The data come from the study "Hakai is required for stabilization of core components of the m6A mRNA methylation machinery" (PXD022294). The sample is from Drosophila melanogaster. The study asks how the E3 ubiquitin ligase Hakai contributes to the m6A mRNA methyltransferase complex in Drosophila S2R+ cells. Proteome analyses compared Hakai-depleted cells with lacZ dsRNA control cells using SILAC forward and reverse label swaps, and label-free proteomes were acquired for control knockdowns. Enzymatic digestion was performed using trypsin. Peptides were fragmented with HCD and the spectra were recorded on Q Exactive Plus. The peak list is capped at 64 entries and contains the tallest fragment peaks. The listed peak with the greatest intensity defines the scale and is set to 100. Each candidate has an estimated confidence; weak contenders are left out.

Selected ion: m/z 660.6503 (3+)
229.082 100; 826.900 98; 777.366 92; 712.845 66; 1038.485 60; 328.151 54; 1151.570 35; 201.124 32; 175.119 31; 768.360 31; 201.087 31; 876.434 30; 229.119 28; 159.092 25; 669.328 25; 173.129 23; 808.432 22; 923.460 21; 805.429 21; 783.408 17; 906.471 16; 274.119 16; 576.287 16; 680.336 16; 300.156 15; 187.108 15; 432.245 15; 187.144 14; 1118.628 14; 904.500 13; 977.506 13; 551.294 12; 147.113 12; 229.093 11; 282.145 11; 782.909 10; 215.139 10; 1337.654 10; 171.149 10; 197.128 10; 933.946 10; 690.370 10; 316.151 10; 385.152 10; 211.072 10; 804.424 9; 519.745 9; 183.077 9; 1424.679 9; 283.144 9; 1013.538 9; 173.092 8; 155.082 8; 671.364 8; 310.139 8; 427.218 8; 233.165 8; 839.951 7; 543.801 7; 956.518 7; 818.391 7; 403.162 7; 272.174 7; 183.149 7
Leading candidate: (+42.01)-ADVVESWIDDKENYVR
Est. probability: 75%
Interpreted peaks: immonium W 159.092, y1 175.119, a2 201.087, internal VE-CO 201.124, b2-H2O 211.072, b2 229.082, internal VE 229.119, internal SW 274.119, a3 300.156, b3-H2O 310.139, internal VES 316.151, b3 328.151, internal ESW-H2O 385.152, internal ESW 403.162, b4 427.218, y8²⁺ 519.745, y4 551.294, y9²⁺ 576.287, y10²⁺ 669.328, y5 680.336, y11²⁺ 712.845, y12-H2O²⁺ 768.360, y12²⁺ 777.366, y6 808.432, y13-NH3²⁺ 818.391, y13²⁺ 826.900, y14²⁺ 876.434, y7 923.460, y15²⁺ 933.946, y8 1038.485, y9 1151.570, y10 1337.654, y11 1424.679